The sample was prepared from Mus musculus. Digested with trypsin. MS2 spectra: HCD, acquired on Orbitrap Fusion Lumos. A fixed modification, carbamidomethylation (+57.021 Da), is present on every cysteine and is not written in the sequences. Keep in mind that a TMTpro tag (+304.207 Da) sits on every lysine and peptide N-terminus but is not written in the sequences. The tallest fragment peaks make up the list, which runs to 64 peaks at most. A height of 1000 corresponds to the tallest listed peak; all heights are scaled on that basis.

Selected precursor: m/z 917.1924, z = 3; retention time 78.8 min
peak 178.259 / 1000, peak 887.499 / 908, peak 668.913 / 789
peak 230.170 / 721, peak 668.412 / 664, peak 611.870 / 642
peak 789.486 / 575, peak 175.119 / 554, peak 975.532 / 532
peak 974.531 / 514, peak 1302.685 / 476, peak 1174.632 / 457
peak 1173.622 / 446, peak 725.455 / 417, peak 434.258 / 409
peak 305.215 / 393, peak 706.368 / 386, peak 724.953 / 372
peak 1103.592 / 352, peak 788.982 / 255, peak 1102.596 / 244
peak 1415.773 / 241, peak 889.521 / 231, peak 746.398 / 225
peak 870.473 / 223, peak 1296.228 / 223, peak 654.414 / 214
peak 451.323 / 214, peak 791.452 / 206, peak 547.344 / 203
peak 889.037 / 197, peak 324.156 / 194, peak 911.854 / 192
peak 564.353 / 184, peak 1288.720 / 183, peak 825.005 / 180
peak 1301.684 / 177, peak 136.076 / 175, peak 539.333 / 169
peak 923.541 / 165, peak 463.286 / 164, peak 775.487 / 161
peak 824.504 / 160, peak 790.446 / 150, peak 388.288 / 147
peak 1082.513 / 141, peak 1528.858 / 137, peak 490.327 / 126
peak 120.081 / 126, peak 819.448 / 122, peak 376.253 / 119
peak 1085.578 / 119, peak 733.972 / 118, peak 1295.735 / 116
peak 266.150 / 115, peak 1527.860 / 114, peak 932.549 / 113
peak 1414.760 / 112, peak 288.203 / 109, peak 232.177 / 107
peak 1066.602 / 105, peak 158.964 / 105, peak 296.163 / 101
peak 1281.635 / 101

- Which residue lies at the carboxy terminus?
  The residue is arginine (R).

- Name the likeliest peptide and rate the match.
  EIKNELLQAQSPPELYLR (90%)

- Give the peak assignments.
  175.119 (y1), 288.203 (y2), 564.353 (y4), 790.446 (y6), 887.499 (y7), 974.531 (y8), 1102.596 (y9), 1173.622 (y10), 1301.684 (y11), 1414.760 (y12), 1527.860 (y13), 434.258 (b1), 547.344 (b2), 490.327 (b3++), 611.870 (b5++), 668.412 (b6++), 724.953 (b7++), 788.982 (b8++), 824.504 (b9++), 870.473 (y7-NH3), 1085.578 (y9-NH3), 923.541 (b11-NH3++), 324.156 (int. PPE), 789.486 (int. IKNE), 136.076 (Y immonium), 305.215 (intact tag), 668.913 (b6++ iso1), 725.455 (b7++ iso1), 825.005 (b9++ iso1), 975.532 (y8 iso1), 1174.632 (y10 iso1), 1528.858 (y13 iso1)

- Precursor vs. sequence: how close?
  The theoretical m/z is 917.1963, which gives an error of -4.3 ppm.

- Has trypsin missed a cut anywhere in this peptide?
  1, located after K3.